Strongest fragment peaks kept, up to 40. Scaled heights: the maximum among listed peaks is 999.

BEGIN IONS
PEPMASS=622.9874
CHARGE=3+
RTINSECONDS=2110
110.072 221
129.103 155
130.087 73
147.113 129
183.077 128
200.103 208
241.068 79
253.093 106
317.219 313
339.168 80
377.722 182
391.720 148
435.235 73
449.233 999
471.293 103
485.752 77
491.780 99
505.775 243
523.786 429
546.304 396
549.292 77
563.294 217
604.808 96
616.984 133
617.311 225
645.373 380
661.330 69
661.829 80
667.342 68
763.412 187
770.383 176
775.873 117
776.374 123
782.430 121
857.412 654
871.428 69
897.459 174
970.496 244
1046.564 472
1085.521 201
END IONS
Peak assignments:
- 449.23: b7++
- 857.41: y8+
- 546.30: b4+
- 645.37: b5+
- 317.22: y3+
- 970.50: y9+
- 505.78: b8++
- 617.31: p-NH3+++
- 110.07: H immonium
- 1085.52: y10+
- 770.38: y7+
- 897.46: b7+
- 129.10: y1-H2O+
- 391.72: b6++
- 616.98: p-H2O+++
- 147.11: y1+
- 776.37: b13++ isotope
- 782.43: b6+
- 775.87: b13++
- 253.09: internal HD
- 661.83: y12++ isotope
- 485.75: y9++
- 549.29: b9++
- 130.09: y1-NH3+
- 661.33: y12++
Likeliest peptide: LRFEVHDISSNHN[Deamidated]GLK
Reliability: 90%
Other candidates: LRFEVHDISSN[Deamidated]HNGLK (prob. 5%)
These differ only in where the modification sits.
PTMs: deamidation on N13
Error: +1.0 ppm
Matched intensity: 69%
From protein: Copine-4 (CPNE4, Q96A23)
Observed mass: 1865.940 Da
Stretches of unproven order: L1-E4, S10-N13, G14-L15

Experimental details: The analysed material came from Homo sapiens. Protease: trypsin. The fragmentation method was HCD.